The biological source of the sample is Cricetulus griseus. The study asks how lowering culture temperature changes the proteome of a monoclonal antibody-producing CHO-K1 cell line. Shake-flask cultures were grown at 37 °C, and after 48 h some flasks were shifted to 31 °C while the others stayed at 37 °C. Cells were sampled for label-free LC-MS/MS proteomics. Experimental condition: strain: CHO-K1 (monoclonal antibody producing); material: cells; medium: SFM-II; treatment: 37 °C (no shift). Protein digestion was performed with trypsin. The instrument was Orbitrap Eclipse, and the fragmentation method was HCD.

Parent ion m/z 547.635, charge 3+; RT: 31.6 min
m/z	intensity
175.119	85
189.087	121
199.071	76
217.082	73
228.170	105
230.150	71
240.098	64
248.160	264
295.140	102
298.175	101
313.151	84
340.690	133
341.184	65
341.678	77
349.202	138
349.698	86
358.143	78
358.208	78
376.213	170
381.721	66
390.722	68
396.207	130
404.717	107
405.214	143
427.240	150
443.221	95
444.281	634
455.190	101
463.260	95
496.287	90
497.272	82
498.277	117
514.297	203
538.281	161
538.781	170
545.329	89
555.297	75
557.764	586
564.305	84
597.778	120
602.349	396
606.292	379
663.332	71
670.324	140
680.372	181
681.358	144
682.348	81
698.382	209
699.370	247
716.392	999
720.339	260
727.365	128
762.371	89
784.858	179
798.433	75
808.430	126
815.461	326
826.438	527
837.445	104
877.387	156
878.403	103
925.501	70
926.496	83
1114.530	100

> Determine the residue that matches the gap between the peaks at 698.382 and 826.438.
The gap amounts to 128.056; the matching residue is glutamine (Q) at residue mass 128.059.

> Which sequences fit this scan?
VKANTPSQVNGTPVTK
P(correct): 99%

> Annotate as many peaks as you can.
b2 228.170; y2-H2O 230.150; y2 248.160; internal NTP-H2O 295.140; internal TPV 298.175; internal NTP 313.151; b7-H2O²⁺ 340.690; b7-NH3²⁺ 341.184; b7²⁺ 349.698; b8-H2O²⁺ 404.717; b8-NH3²⁺ 405.214; y4 444.281; b9²⁺ 463.260; b5-H2O 496.287; b5-NH3 497.272; b5 514.297; y5 545.329; y11-H2O²⁺ 555.297; y11²⁺ 564.305; y6 602.349; y13-NH3²⁺ 663.332; b7-H2O 680.372; b7-NH3 681.358; b7 698.382; y7-NH3 699.370; y7 716.392; y8-NH3 798.433; b8-H2O 808.430; y8 815.461; b8 826.438; b9 925.501; y9-NH3 926.496

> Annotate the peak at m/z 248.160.
The peak at m/z 248.160 comes from y2, that is, the last 2 residues (TK), charge 1+.

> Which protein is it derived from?
Myb-binding protein 1A isoform X3 (Mybbp1a, A0A9J7GDD4), residues 1233 to 1248 (shared; other genes: 1).